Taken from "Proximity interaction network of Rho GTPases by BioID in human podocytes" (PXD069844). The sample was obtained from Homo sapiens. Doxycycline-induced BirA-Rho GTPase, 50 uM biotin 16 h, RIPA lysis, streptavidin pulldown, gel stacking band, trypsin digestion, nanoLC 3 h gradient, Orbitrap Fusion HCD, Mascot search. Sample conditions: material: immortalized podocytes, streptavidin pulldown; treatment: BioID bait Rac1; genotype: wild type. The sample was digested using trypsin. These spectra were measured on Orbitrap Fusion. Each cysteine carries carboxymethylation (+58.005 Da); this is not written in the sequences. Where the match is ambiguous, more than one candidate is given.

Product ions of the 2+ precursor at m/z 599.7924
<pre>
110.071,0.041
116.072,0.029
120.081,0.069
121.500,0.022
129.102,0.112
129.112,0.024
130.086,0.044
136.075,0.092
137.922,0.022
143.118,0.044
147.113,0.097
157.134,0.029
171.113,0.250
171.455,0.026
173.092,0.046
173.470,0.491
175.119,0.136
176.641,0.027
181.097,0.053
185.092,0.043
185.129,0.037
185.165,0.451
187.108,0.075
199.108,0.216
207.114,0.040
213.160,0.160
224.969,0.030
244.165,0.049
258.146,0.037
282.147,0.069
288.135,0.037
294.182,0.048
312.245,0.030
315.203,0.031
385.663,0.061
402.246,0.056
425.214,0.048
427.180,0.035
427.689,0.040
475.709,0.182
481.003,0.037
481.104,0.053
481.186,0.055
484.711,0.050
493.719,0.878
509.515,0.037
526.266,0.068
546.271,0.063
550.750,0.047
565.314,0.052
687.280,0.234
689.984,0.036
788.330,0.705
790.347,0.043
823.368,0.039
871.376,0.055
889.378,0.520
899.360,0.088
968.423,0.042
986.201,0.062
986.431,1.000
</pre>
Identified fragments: 175.119 -> y1 +R, 425.214 -> y3 +YS, 526.266 -> y4 +T, 687.280 -> y5 +C, 788.330 -> y6 +T, 889.378 -> y7 +T, 986.431 -> y8 +P, 493.719 -> y8^2, 213.160 -> b2 +VI, 385.663 -> y6-H2O^2, 968.423 -> y8-H2O, 484.711 -> y8-H2O^2, 185.165 -> a2, 171.113 -> internal PT-CO, 181.097 -> internal PT-H2O, 199.108 -> internal PT, 136.075 -> immonium Y
Proposed peptide: VIPTTCTYSR
Match confidence: 0.99
Modified residues: only the fixed ones
Elemental formula: C51H83N13O18S
Share of listed intensity explained: 65%
Protein match: WD repeat-containing protein 70 (WDR70, Q9NW82)